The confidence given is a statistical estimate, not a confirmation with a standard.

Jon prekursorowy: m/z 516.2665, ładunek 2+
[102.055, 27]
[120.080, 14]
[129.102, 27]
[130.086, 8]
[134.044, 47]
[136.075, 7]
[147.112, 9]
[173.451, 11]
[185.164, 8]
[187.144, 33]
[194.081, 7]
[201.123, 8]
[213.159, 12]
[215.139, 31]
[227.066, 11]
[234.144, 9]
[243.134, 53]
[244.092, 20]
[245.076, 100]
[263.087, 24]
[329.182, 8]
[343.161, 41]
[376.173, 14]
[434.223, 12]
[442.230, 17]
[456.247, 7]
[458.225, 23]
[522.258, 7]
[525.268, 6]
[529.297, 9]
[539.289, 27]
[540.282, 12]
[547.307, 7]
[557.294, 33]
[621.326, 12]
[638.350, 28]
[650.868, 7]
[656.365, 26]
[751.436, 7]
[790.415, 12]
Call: TINEVVLED (prob. 99%)
Formula: C44H74N10O18; Calculated monoisotopic mass: 1030.5183 Da; Precursor error: +0.2 ppm; Share of listed intensity explained: 76%; Cleavages seen: 7 of 8; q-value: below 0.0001; Neutral mass: 1030.518 Da; Residues the ladder does not order: T1-I2
Ions assigned: y1 134.04, y2 263.09, y3 376.17, b2 215.14, b3 329.18, b4 458.23, b5 557.29, b6 656.37, y2-H2O 245.08, b5-H2O 539.29, b6-H2O 638.35, b7-H2O 751.44, a2 187.14, a5 529.30, internal VL-CO 185.16, internal VL 213.16, internal LE 243.13, internal NE 244.09, internal NEV 343.16, internal NEVV 442.23, internal INEV 456.25, immonium E 102.06

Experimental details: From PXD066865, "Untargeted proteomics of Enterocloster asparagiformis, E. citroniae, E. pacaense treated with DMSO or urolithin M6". Digestion: trypsin. Spectrometer: Orbitrap Fusion.